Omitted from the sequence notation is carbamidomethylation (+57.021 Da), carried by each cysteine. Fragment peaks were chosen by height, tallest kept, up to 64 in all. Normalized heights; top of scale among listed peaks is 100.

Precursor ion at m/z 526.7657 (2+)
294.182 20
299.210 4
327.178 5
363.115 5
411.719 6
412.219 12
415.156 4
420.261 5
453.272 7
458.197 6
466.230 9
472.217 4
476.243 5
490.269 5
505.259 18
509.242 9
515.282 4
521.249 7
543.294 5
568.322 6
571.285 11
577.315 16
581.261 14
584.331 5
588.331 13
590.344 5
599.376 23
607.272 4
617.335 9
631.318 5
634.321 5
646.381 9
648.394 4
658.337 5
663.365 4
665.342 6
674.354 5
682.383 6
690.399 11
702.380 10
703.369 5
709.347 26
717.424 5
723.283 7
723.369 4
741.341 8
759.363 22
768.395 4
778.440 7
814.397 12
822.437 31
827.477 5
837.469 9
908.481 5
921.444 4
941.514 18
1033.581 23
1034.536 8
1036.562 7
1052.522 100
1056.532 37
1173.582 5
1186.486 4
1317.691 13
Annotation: y2 +FK = 294.182; y4 +GD = 466.230; y5 +D = 581.261; y6 +K = 709.347; y7 +I = 822.437; y7(2+) = 411.719; y8(2+) +E = 476.243; b7 = 759.363; b7-H2O = 741.341; p = 1052.522
Suggested sequence: TEIKDGDFK
Probability correct: 99%
Theoretical neutral mass: 1051.5186 Da
Precursor error: -1.7 ppm
Share of listed intensity explained: 35%
Species: Homo sapiens
Termini: one end was not made by the enzyme

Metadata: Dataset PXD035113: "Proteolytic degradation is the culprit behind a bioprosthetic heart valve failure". This sample is of Homo sapiens origin. Proteins were subjected to digestion with trypsin. Instrument for these spectra: maXis.